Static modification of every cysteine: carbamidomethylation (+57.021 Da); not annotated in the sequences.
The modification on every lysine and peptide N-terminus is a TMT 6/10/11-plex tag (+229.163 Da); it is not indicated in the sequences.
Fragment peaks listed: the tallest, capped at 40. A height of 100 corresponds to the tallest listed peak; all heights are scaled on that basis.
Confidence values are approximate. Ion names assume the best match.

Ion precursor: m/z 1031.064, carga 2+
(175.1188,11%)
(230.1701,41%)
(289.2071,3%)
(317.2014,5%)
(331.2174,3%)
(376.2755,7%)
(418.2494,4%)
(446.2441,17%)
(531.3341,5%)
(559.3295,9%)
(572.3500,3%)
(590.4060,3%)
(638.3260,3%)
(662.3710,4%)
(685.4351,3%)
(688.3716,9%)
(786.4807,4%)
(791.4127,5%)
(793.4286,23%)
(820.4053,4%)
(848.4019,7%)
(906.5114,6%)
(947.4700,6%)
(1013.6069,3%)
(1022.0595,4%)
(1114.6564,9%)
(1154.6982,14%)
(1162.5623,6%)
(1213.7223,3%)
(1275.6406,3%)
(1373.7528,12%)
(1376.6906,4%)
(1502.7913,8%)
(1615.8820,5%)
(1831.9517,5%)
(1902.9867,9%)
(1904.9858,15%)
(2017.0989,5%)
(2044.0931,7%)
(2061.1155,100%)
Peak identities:
175.1188: y1 +R
572.3500: y5
685.4351: y6 +L
786.4807: y7 +T
1013.6069: y9 +NI
1114.6564: y10 +T
1213.7223: y11 +V
1373.7528: y12 +C
1502.7913: y13 +E
1615.8820: y14 +L
317.2014: b1 +S
446.2441: b2 +E
559.3295: b3 +L
688.3716: b4 +E
848.4019: b5 +C
947.4700: b6 +V
1162.5623: b8 +TN
1275.6406: b9 +I
1376.6906: b10 +T
289.2071: a1
418.2494: a2
531.3341: a3
820.4053: a5
1022.0595: prec-H2O^2+
2061.1155: prec
230.1701: intact tag
Sequences that fit:
1) SELECVTNITLANVIR | 99%
Modified residues: only the fixed ones
Molecular formula: C85[13C]4H154N23[15N]O29S
Calculated mass: 2060.1139 Da
Bonds covered: 12 of 15
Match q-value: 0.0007
Source protein: Actin-binding protein WASF2 (WASF2, Q9Y6W5)
Taxon: Homo sapiens

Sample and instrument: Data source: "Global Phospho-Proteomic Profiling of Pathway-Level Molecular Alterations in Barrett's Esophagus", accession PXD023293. The sample originates from Homo sapiens. Recorded for this sample: material: esophageal biopsy; multiplexed: Barrett's esophagus, paired adjacent normal and non-Barrett's control biopsies. Protease: trypsin. Data were collected on Q Exactive HF-X. The peak lists were processed by MaxQuant, which moves fragments of known charge to their 1+ m/z.